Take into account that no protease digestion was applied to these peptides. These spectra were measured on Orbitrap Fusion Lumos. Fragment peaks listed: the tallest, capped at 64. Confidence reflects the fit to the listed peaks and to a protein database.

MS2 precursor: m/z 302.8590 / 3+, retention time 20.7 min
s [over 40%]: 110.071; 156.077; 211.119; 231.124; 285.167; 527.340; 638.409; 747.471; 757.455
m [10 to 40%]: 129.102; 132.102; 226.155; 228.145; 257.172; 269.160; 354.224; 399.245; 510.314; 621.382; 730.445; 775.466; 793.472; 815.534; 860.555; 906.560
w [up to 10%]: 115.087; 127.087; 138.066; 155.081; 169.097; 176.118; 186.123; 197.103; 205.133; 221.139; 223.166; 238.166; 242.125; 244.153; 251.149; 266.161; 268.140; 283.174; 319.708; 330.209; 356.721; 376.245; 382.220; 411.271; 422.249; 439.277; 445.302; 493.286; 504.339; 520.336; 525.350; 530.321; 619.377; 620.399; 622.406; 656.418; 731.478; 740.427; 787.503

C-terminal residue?
Leucine or isoleucine, symbol L/I.

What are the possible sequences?
ARGPKKHL
Certainty: very high

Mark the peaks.
Imm-H 110.071; int. GP-CO 127.087; y1 132.102; int. GP 155.081; b2-NH3 211.119; int. PK 226.155; b2 228.145; int. KH-CO 238.166; y2-H2O 251.149; a3 257.172; int. KH 266.161; b3-NH3 268.140; y2 269.160; int. GPK 283.174; b3 285.167; b6^2+ 319.708; a4 354.224; b4 382.220; int. GPKK 411.271; int. RGPK 439.277; b5-NH3 493.286; b5 510.314; y4 525.350; b6-H2O 620.399; b6-NH3 621.382; y5 622.406; b6 638.409; a7 747.471; b7-H2O 757.455; b7 775.466; prec 906.560

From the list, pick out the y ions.
y1, y2, y4 and y5.

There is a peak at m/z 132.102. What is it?
That's y1 at m/z 132.102, in other words the last residue (L), charge 1+.